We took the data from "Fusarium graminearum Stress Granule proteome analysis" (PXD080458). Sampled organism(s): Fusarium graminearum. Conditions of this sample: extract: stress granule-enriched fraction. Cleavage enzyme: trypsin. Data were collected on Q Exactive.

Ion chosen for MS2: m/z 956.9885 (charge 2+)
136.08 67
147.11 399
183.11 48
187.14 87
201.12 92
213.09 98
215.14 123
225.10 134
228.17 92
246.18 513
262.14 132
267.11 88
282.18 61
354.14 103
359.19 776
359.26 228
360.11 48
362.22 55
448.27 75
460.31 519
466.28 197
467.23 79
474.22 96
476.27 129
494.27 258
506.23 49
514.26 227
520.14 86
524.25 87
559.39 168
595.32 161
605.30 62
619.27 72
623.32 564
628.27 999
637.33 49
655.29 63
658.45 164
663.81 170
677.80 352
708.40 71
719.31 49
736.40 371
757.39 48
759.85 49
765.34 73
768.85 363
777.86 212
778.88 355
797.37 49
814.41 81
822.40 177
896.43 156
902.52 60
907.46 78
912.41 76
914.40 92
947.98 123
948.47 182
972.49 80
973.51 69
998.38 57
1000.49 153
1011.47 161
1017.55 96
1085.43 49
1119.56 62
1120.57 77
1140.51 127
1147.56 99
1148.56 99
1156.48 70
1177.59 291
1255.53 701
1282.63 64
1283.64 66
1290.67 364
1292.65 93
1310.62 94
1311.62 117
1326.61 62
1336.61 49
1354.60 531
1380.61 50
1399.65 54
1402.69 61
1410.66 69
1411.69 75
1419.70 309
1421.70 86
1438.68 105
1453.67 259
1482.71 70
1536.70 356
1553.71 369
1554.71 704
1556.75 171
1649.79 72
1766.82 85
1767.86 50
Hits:
#1 VGLSHELC[Carbamidomethyl]DEDVVTIVK	99%
PTMs: carbamidomethylation on C8
Elemental formula: C82H137N21O29S
Precursor mass error: +0.7 ppm
Intensity explained: 72%
Taxon: Gibberella zeae
Measured neutral mass: 1911.962 Da
Order taken from the database: G2-L3
Fragment ions: 628.27 = b11²⁺; 1554.71 = b14; 1255.53 = b11; 623.32 = b6; 1354.60 = b12; 460.31 = y4; 246.18 = y2; 147.11 = y1; 736.40 = b7; 1290.67 = y11; 768.85 = b14-H2O²⁺; 1536.70 = b14-H2O; 778.88 = y13²⁺; 677.80 = b12²⁺; 1419.70 = y12; 1177.59 = y10; 1453.67 = b13; 494.27 = b5; 359.26 = y3; 777.86 = b14²⁺; 466.28 = a5; 948.47 = parent-NH3²⁺; 822.40 = y14²⁺; 1556.75 = y13; 559.39 = y5; 658.45 = y6; 1011.47 = b9; 595.32 = a6; 896.43 = b8; 225.10 = int. SH; 476.27 = b5-H2O; 1140.51 = b10; 215.14 = int. TI; 947.98 = parent-H2O²⁺; 354.14 = int. SHE; 1017.55 = y9; 201.12 = int. LS; 228.17 = y2-H2O; 267.11 = int. HE; 187.14 = int. TI-CO; 520.14 = int. C[Carbamidomethyl]DED; 467.23 = int. LSHE; 907.46 = y16²⁺; 1649.79 = b15-H2O; 619.27 = b11-H2O²⁺; 708.40 = a7; 605.30 = b6-H2O; 1402.69 = y12-NH3; 902.52 = y8; 1336.61 = b12-H2O; 506.23 = b9²⁺; 360.11 = int. DED; 183.11 = int. LS-H2O